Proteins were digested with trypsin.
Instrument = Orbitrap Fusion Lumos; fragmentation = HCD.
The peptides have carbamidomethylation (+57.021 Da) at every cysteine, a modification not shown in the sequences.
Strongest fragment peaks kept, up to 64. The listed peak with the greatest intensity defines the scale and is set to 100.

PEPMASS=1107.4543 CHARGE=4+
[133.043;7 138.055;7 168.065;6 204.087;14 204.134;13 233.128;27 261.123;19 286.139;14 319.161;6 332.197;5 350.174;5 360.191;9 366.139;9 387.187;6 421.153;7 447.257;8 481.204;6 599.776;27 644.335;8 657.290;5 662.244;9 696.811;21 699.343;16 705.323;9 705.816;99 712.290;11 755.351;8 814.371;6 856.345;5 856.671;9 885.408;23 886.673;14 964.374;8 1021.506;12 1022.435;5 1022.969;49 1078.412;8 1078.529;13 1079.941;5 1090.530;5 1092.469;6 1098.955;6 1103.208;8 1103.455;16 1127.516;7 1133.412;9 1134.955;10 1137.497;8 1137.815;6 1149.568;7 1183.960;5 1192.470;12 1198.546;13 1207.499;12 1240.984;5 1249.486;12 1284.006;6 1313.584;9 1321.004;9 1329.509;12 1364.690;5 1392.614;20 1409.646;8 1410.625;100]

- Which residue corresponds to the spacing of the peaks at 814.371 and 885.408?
  The step is 71.037; alanine (A) has residue mass 71.037 and matches it.

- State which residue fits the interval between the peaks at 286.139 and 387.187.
  Subtraction gives 101.048, which matches the residue mass of threonine (T) (101.048).

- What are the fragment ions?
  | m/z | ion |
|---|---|
| 204.134 | y_2 +GK |
| 319.161 | y_3 +D |
| 447.257 | y_4 +K |
| 699.343 | y_6 +HD |
| 350.174 | y_6++ |
| 814.371 | y_7 +D |
| 885.408 | y_8 +A |
| 1127.516 | y_10 +NQ |
| 1198.546 | y_11 +A |
| 599.776 | y_11++ |
| 657.290 | y_12++ +N[Deamidated] |
| 1410.625 | y_13 +P |
| 705.816 | y_13++ |
| 755.351 | y_14++ +V |
| 1022.435 | y_18++ |
| 286.139 | b_3 +IGD |
| 387.187 | b_4 +T |
| 662.244 | b_6 +CD |
| 1133.412 | b_10 |
| 964.374 | b_17++ |
| 1078.412 | b_19++ +NN |
| 1134.955 | b_20++ +L |
| 1192.470 | b_21++ +D |
| 1249.486 | b_22++ +N |
| 1329.509 | b_23++ +C |
| 1392.614 | y_13-H2O |
| 696.811 | y_13-H2O++ |
| 1183.960 | b_21-NH3++ |
| 1240.984 | b_22-NH3++ |
| 1321.004 | b_23-NH3++ |
| 1103.208 | p-NH3++++ |
| 233.128 | int(PY-CO) |
| 261.123 | int(PY) |
| 360.191 | int(PYV) |
| 421.153 | int(CPY) |
| 133.043 | imm. C(cam) |
| 1103.455 | p-NH3++++ 13C |

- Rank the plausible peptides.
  {"IGDTCDNNQDIDEDGHQNNLDNCPYVPN[Deamidated]ANQADHDKDGK": "near certain, 99%"}

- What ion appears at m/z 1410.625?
  m/z 1410.625 represents y_13, namely the last 13 residues (PNANQADHDKDGK), charge 1+.

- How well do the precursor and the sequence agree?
  The calculated m/z comes out at 1107.4574, for an error of -2.8 ppm.